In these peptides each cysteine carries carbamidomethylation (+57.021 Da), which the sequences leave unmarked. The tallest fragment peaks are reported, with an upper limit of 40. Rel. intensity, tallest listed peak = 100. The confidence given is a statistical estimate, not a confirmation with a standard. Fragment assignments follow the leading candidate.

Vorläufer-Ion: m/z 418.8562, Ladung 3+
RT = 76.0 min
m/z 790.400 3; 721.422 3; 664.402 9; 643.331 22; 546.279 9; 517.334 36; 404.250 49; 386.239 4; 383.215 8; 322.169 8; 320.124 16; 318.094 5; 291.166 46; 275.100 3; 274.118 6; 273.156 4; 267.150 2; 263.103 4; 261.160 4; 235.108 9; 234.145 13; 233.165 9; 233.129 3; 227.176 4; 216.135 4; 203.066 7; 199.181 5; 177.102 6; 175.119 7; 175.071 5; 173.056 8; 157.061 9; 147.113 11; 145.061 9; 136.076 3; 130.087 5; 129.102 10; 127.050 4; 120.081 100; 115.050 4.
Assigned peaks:
120.081 Imm-F
136.076 Imm-Y
175.071 a2
175.119 y1
203.066 b2
318.094 b3
322.169 y5++
383.215 y3
546.279 y4
643.331 y5
790.400 y6
Rank 1: SDDFFPYAHR
Match confidence: 99%
Alternative assignments: none in contention
Mods: none
Elemental formula: C58H75N15O17
Monoisotopic mass: 1253.5465 Da
Matched intensity: 37%
Bond coverage: 7 of 9
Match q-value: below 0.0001
Order not fixed by the main ion series: S1-D2, A8-H9

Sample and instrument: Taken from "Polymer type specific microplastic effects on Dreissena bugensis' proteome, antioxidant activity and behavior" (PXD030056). The sample analysed here came from Dreissena rostriformis bugensis. Conditions of this sample: material: digestive gland. Proteins were digested with trypsin. Instrument used: Q Exactive HF-X.